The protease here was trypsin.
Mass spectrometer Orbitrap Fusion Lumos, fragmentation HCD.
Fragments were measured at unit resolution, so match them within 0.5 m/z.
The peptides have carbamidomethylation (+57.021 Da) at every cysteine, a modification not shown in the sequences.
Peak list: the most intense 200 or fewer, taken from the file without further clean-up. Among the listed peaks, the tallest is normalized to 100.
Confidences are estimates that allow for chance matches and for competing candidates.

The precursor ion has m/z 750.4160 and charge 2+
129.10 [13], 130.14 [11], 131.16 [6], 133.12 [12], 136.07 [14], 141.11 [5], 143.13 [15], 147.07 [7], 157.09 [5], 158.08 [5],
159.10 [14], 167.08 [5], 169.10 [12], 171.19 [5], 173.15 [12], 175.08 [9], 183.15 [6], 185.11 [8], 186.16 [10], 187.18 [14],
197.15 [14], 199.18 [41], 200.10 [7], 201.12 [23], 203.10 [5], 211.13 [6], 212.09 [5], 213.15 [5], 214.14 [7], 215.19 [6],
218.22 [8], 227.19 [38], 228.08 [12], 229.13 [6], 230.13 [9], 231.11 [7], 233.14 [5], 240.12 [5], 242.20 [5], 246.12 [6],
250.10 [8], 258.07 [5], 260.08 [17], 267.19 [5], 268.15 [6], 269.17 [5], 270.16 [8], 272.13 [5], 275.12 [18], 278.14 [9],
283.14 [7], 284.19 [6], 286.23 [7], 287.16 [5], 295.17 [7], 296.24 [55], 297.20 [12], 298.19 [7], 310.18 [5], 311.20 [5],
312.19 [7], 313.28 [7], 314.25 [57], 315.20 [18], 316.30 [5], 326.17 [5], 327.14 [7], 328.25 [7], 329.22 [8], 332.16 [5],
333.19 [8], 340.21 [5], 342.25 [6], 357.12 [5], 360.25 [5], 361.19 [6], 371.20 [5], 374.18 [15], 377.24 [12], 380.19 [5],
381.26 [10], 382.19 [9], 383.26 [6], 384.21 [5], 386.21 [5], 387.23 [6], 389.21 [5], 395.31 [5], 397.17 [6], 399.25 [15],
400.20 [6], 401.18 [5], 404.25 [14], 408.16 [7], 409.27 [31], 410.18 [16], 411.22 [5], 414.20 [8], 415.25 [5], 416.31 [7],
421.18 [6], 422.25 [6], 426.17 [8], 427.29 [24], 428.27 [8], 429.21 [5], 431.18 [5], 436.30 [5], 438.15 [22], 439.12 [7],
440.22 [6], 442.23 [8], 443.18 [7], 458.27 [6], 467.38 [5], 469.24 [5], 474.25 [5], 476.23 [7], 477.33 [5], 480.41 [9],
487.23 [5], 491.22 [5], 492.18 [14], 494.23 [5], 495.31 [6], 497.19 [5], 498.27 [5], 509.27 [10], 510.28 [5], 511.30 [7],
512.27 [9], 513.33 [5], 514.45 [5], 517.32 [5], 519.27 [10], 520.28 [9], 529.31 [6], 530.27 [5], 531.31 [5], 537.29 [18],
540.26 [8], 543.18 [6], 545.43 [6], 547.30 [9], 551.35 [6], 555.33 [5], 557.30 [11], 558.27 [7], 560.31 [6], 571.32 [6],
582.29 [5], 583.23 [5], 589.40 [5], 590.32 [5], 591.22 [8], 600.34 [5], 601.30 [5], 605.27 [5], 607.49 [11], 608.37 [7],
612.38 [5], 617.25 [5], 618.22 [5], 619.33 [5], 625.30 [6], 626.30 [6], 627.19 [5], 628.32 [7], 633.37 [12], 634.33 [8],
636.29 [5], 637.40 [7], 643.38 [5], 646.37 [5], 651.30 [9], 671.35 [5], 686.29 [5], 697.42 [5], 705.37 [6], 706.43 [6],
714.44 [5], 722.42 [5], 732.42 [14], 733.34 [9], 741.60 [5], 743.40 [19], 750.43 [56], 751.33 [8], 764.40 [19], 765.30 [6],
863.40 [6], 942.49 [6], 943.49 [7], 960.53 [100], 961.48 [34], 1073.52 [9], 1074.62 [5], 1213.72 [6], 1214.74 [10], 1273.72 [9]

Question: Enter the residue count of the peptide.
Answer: It contains 14 residues.

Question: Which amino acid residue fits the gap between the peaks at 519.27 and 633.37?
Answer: The gap comes to 114.10. The residue that fits is asparagine (N), residue mass 114.04.

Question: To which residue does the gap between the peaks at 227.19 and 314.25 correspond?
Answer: The observed gap, 87.06, agrees with the residue mass of serine (S), 87.03.

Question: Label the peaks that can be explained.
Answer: 147.07 [y1]; 218.22 [y2]; 333.19 [y3]; 404.25 [y4]; 519.27 [y5]; 633.37 [y6]; 764.40 [y7]; 863.40 [y8]; 960.53 [y9]; 1073.52 [y10]; 537.29 [y10++]; 1273.72 [y12]; 227.19 [b2]; 314.25 [b3]; 427.29 [b4]; 129.10 [y1-H2O]; 201.12 [y2-NH3]; 386.21 [y4-H2O]; 387.23 [y4-NH3]; 942.49 [y9-H2O]; 943.49 [y9-NH3]; 296.24 [b3-H2O]; 409.27 [b4-H2O]; 199.18 [a2]; 286.23 [a3]; 399.25 [a4]; 428.27 [b4 isotope]; 765.30 [y7 isotope]; 961.48 [y9 isotope]; 1074.62 [y10 isotope]

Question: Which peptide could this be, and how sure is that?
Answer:
- LISLIPVMNDADAK (prob. 99%)

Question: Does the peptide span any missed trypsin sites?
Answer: No, none.

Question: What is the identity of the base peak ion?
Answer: The ion y9 gives the peak at m/z 960.53; it corresponds to the last 9 residues (PVMNDADAK), charge 1+.